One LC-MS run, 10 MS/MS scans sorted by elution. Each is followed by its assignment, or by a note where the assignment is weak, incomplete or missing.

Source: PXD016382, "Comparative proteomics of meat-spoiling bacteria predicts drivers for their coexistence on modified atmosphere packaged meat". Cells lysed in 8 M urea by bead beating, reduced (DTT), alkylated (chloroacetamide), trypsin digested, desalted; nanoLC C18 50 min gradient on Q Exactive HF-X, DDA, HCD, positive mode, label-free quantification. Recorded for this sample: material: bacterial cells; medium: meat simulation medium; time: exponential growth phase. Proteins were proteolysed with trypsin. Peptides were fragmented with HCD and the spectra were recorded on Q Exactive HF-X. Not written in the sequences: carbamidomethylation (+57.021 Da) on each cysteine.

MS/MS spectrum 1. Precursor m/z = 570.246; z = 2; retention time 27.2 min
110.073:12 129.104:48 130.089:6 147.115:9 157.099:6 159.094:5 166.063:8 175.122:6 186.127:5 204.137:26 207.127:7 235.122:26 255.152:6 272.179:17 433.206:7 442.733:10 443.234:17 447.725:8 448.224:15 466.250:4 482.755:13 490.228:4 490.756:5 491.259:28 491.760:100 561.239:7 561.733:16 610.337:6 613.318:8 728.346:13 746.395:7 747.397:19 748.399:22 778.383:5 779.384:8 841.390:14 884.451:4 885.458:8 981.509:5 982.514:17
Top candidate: CGGHDFYQR (confidence 0.90)
PTMs: only the fixed ones | Explained intensity: 14% | Measured neutral mass: 1138.477 Da
Assigned peaks:
110.073 12 H immonium
129.104 48 n/a
130.089 6 n/a
147.115 9 n/a
157.099 6 n/a
159.094 5 n/a
166.063 8 n/a
175.122 6 y1
186.127 5 n/a
204.137 26 n/a
207.127 7 n/a
235.122 26 n/a
255.152 6 n/a
272.179 17 n/a
433.206 7 y6++
442.733 10 n/a
443.234 17 n/a
447.725 8 n/a
448.224 15 n/a
466.250 4 y3
482.755 13 n/a
490.228 4 y8++
490.756 5 n/a
491.259 28 n/a
491.760 100 n/a
561.239 7 p-H2O++
561.733 16 p-NH3++
610.337 6 n/a
613.318 8 y4
728.346 13 y5
746.395 7 n/a
747.397 19 n/a
748.399 22 n/a
778.383 5 n/a
779.384 8 n/a
841.390 14 n/a
884.451 4 n/a
885.458 8 n/a
981.509 5 n/a
982.514 17 n/a

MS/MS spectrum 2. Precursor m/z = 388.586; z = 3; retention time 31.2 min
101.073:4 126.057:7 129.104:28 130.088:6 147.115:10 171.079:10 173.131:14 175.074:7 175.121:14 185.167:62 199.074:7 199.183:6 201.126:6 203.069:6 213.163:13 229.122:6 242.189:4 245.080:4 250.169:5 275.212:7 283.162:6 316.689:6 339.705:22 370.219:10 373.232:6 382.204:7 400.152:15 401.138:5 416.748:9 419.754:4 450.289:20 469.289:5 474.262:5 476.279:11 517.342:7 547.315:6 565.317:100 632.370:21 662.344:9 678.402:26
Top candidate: LLVVHEAVKR (confidence 0.90)
PTMs: none | Explained intensity: 7% | Source protein: Alpha-ketoacid dehydrogenase subunit beta (RAK27_09515, A0AAW9JZJ1) | Measured neutral mass: 1162.736 Da
Assigned peaks:
101.073 4 n/a
126.057 7 n/a
129.104 28 n/a
130.088 6 n/a
147.115 10 n/a
171.079 10 n/a
173.131 14 n/a
175.074 7 n/a
175.121 14 y1
185.167 62 n/a
199.074 7 n/a
199.183 6 a2
201.126 6 n/a
203.069 6 n/a
213.163 13 n/a
229.122 6 n/a
242.189 4 n/a
245.080 4 n/a
250.169 5 n/a
275.212 7 n/a
283.162 6 n/a
316.689 6 n/a
339.705 22 n/a
370.219 10 y6++
373.232 6 n/a
382.204 7 n/a
400.152 15 n/a
401.138 5 n/a
416.748 9 n/a
419.754 4 y7++
450.289 20 n/a
469.289 5 y8++
474.262 5 n/a
476.279 11 n/a
517.342 7 n/a
547.315 6 n/a
565.317 100 n/a
632.370 21 n/a
662.344 9 n/a
678.402 26 n/a

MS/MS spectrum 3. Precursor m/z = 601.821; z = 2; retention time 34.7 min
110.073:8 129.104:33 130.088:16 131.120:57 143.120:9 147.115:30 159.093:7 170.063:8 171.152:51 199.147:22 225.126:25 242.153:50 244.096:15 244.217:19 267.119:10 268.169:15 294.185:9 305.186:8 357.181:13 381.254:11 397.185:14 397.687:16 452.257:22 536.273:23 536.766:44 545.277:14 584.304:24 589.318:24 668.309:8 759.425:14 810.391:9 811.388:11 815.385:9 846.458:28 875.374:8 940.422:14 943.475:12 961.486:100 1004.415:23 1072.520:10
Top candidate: LQDSGLHSAFK (confidence 0.99)
PTMs: none | Explained intensity: 58% | Source protein: YjjG family noncanonical pyrimidine nucleotidase (RAK27_01575, A0AAW9JPT9) | Measured neutral mass: 1201.627 Da
Assigned peaks:
110.073 8 H immonium
129.104 33 y1-H2O
130.088 16 y1-NH3
131.120 57 n/a
143.120 9 n/a
147.115 30 y1
159.093 7 n/a
170.063 8 n/a
171.152 51 n/a
199.147 22 n/a
225.126 25 b2-NH3
242.153 50 b2
244.096 15 internal QD
244.217 19 n/a
267.119 10 n/a
268.169 15 n/a
294.185 9 y2
305.186 8 n/a
357.181 13 b3
381.254 11 n/a
397.185 14 n/a
397.687 16 n/a
452.257 22 y4
536.273 23 y10-H2O++
536.766 44 y10-NH3++
545.277 14 y10++
584.304 24 n/a
589.318 24 y5
668.309 8 n/a
759.425 14 y7
810.391 9 n/a
811.388 11 n/a
815.385 9 n/a
846.458 28 y8
875.374 8 n/a
940.422 14 n/a
943.475 12 y9-H2O
961.486 100 y9
1004.415 23 n/a
1072.520 10 y10-NH3

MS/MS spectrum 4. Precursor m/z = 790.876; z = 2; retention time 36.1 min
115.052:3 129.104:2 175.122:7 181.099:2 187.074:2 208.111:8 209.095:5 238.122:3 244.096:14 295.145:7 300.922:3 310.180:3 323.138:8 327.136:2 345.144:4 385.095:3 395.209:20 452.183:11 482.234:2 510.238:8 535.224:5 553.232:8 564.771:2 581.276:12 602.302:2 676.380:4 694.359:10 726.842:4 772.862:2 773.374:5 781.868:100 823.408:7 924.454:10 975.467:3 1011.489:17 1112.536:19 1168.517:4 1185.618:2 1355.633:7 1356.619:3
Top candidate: QPGGETSTELADGYR (confidence 0.99)
PTMs: none | Explained intensity: 84% | Source protein: Phosphate/phosphite/phosphonate ABC transporter substrate-binding protein (RAK27_02665, A0AAW9JMC6) | Measured neutral mass: 1579.737 Da
Assigned peaks:
115.052 3 internal GG
129.104 2 n/a
175.122 7 y1
181.099 2 n/a
187.074 2 internal GE
208.111 8 b2-H2O
209.095 5 b2-NH3
238.122 3 n/a
244.096 14 internal GGE
295.145 7 n/a
300.922 3 n/a
310.180 3 n/a
323.138 8 b4-NH3
327.136 2 n/a
345.144 4 internal GGET
385.095 3 n/a
395.209 20 y3
452.183 11 b5-NH3
482.234 2 n/a
510.238 8 y4
535.224 5 n/a
553.232 8 b6-NH3
564.771 2 n/a
581.276 12 y5
602.302 2 n/a
676.380 4 n/a
694.359 10 y6
726.842 4 y14++
772.862 2 n/a
773.374 5 n/a
781.868 100 p-H2O++
823.408 7 y7
924.454 10 y8
975.467 3 n/a
1011.489 17 y9
1112.536 19 y10
1168.517 4 b12-H2O
1185.618 2 n/a
1355.633 7 y13
1356.619 3 n/a

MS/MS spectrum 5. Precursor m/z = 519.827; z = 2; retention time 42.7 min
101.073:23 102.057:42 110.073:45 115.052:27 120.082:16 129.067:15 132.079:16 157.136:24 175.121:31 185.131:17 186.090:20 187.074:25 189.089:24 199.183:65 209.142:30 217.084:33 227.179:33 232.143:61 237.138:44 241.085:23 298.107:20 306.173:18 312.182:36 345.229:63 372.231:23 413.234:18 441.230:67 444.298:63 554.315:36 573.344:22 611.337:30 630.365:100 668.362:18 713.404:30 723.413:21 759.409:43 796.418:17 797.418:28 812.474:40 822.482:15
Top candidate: IIVGLGNPGAK (confidence 0.90)
PTMs: none | Explained intensity: 15% | Source protein: Peptidyl-tRNA hydrolase (pth, A0AAW9JTC1) | Measured neutral mass: 1037.639 Da
Assigned peaks:
101.073 23 n/a
102.057 42 n/a
110.073 45 n/a
115.052 27 n/a
120.082 16 n/a
129.067 15 n/a
132.079 16 n/a
157.136 24 n/a
175.121 31 n/a
185.131 17 n/a
186.090 20 n/a
187.074 25 n/a
189.089 24 n/a
199.183 65 a2
209.142 30 n/a
217.084 33 n/a
227.179 33 b2
232.143 61 n/a
237.138 44 n/a
241.085 23 n/a
298.107 20 n/a
306.173 18 n/a
312.182 36 n/a
345.229 63 n/a
372.231 23 y4
413.234 18 n/a
441.230 67 n/a
444.298 63 n/a
554.315 36 n/a
573.344 22 n/a
611.337 30 n/a
630.365 100 n/a
668.362 18 n/a
713.404 30 y8
723.413 21 n/a
759.409 43 n/a
796.418 17 n/a
797.418 28 n/a
812.474 40 y9
822.482 15 n/a

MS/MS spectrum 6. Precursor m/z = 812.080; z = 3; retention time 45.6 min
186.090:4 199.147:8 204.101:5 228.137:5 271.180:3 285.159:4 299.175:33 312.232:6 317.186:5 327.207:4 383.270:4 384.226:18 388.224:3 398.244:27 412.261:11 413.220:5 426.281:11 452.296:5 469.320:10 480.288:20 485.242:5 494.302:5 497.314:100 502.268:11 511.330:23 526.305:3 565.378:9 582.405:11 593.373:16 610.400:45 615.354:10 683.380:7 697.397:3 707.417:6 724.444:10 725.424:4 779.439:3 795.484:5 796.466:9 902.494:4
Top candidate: SLGAHYVISGGQTM[Oxidation]NPSTEDILK (confidence 0.60)
Measured neutral mass: 2433.218 Da
Assigned peaks:
186.090 4 n/a
199.147 8 n/a
204.101 5 n/a
228.137 5 n/a
271.180 3 n/a
285.159 4 n/a
299.175 33 n/a
312.232 6 n/a
317.186 5 n/a
327.207 4 n/a
383.270 4 n/a
384.226 18 n/a
388.224 3 n/a
398.244 27 n/a
412.261 11 n/a
413.220 5 n/a
426.281 11 n/a
452.296 5 n/a
469.320 10 n/a
480.288 20 n/a
485.242 5 n/a
494.302 5 n/a
497.314 100 n/a
502.268 11 n/a
511.330 23 n/a
526.305 3 n/a
565.378 9 n/a
582.405 11 n/a
593.373 16 n/a
610.400 45 n/a
615.354 10 n/a
683.380 7 n/a
697.397 3 n/a
707.417 6 n/a
724.444 10 n/a
725.424 4 n/a
779.439 3 n/a
795.484 5 n/a
796.466 9 n/a
902.494 4 y8

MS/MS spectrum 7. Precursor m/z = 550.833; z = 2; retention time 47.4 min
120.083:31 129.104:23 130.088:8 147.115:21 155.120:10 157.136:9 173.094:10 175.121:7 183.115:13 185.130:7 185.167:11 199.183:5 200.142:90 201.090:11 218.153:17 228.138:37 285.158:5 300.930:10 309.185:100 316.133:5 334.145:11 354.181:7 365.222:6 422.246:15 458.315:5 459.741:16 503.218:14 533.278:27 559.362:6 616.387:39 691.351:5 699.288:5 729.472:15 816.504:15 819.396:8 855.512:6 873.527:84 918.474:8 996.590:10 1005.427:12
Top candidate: NLGSLGTAIVR (confidence 0.99)
PTMs: none | Explained intensity: 46% | Measured neutral mass: 1099.651 Da
Assigned peaks:
120.083 31 n/a
129.104 23 n/a
130.088 8 n/a
147.115 21 n/a
155.120 10 n/a
157.136 9 internal AI-CO
173.094 10 internal TA
175.121 7 y1
183.115 13 n/a
185.130 7 internal AI
185.167 11 n/a
199.183 5 n/a
200.142 90 a2
201.090 11 n/a
218.153 17 n/a
228.138 37 b2
285.158 5 b3
300.930 10 n/a
309.185 100 n/a
316.133 5 n/a
334.145 11 n/a
354.181 7 b4-H2O
365.222 6 n/a
422.246 15 n/a
458.315 5 y4
459.741 16 n/a
503.218 14 n/a
533.278 27 n/a
559.362 6 y5
616.387 39 y6
691.351 5 n/a
699.288 5 n/a
729.472 15 y7
816.504 15 y8
819.396 8 n/a
855.512 6 y9-H2O
873.527 84 y9
918.474 8 n/a
996.590 10 n/a
1005.427 12 n/a

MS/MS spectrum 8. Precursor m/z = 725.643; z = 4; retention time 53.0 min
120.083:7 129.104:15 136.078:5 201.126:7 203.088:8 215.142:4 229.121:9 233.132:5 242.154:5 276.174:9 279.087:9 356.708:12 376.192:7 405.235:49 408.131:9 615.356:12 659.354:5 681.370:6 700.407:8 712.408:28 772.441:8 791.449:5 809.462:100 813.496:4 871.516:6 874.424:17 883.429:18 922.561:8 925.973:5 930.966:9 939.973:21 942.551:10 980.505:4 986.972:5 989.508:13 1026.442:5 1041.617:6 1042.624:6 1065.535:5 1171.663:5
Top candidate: DLFKPSEDQTKEPYSIVIPPPNVTGK (confidence 0.90)
PTMs: none | Explained intensity: 72% | Source protein: Valine--tRNA ligase (valS, A0AAW9KDL0) | Measured neutral mass: 2898.543 Da
Assigned peaks:
120.083 7 F immonium
129.104 15 y1-H2O
136.078 5 Y immonium
201.126 7 a2
203.088 8 n/a
215.142 4 n/a
229.121 9 b2
233.132 5 n/a
242.154 5 n/a
276.174 9 internal FK
279.087 9 n/a
356.708 12 y7++
376.192 7 b3
405.235 49 y8++
408.131 9 n/a
615.356 12 y6
659.354 5 n/a
681.370 6 n/a
700.407 8 n/a
712.408 28 y7
772.441 8 n/a
791.449 5 y8-H2O
809.462 100 y8
813.496 4 n/a
871.516 6 n/a
874.424 17 b15-H2O++
883.429 18 b15++
922.561 8 n/a
925.973 5 n/a
930.966 9 b16-H2O++
939.973 21 b16++
942.551 10 n/a
980.505 4 b17-H2O++
986.972 5 n/a
989.508 13 b17++
1026.442 5 n/a
1041.617 6 n/a
1042.624 6 n/a
1065.535 5 n/a
1171.663 5 n/a

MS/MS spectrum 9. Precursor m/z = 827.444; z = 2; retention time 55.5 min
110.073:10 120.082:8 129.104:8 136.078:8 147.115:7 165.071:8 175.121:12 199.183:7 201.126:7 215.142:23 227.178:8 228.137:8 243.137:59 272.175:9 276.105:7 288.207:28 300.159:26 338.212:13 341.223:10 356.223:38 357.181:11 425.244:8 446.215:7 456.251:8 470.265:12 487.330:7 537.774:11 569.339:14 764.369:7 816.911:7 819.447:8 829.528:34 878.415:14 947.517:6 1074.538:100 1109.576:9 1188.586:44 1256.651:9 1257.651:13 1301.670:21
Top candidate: ADIVFYNGLNLETGK (confidence 0.50)
Measured neutral mass: 1652.873 Da
Assigned peaks:
110.073 10 n/a
120.082 8 F immonium
129.104 8 y1-H2O
136.078 8 Y immonium
147.115 7 y1
165.071 8 n/a
175.121 12 n/a
199.183 7 n/a
201.126 7 n/a
215.142 23 n/a
227.178 8 n/a
228.137 8 n/a
243.137 59 n/a
272.175 9 n/a
276.105 7 n/a
288.207 28 n/a
300.159 26 b3
338.212 13 n/a
341.223 10 n/a
356.223 38 n/a
357.181 11 n/a
425.244 8 n/a
446.215 7 n/a
456.251 8 n/a
470.265 12 n/a
487.330 7 n/a
537.774 11 n/a
569.339 14 n/a
764.369 7 n/a
816.911 7 n/a
819.447 8 n/a
829.528 34 n/a
878.415 14 n/a
947.517 6 n/a
1074.538 100 n/a
1109.576 9 n/a
1188.586 44 n/a
1256.651 9 n/a
1257.651 13 n/a
1301.670 21 n/a

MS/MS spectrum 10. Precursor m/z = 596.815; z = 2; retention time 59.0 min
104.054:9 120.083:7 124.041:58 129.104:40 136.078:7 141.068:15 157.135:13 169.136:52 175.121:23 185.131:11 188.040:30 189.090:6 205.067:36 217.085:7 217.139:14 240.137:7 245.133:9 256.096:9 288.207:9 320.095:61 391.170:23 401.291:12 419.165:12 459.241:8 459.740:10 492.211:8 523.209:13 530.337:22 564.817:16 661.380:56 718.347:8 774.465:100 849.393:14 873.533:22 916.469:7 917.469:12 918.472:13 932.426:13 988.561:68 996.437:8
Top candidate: GM[Oxidation]DVLMELIR (confidence 0.99)
PTMs: oxidation on M2 | Explained intensity: 60% | Source protein: Valine--tRNA ligase (valS, A0AAW9KDL0) | Measured neutral mass: 1191.615 Da
Assigned peaks:
104.054 9 M immonium
120.083 7 n/a
124.041 58 n/a
129.104 40 n/a
136.078 7 n/a
141.068 15 b2-CH4SO
157.135 13 n/a
169.136 52 n/a
175.121 23 y1
185.131 11 n/a
188.040 30 n/a
189.090 6 n/a
205.067 36 b2
217.085 7 n/a
217.139 14 internal LM-CO
240.137 7 n/a
245.133 9 internal LM
256.096 9 b3-CH4SO
288.207 9 y2
320.095 61 b3
391.170 23 a4
401.291 12 y3
419.165 12 b4
459.241 8 n/a
459.740 10 n/a
492.211 8 n/a
523.209 13 n/a
530.337 22 y4
564.817 16 p-CH4SO++
661.380 56 y5
718.347 8 n/a
774.465 100 y6
849.393 14 n/a
873.533 22 y7
916.469 7 n/a
917.469 12 n/a
918.472 13 n/a
932.426 13 n/a
988.561 68 y8
996.437 8 n/a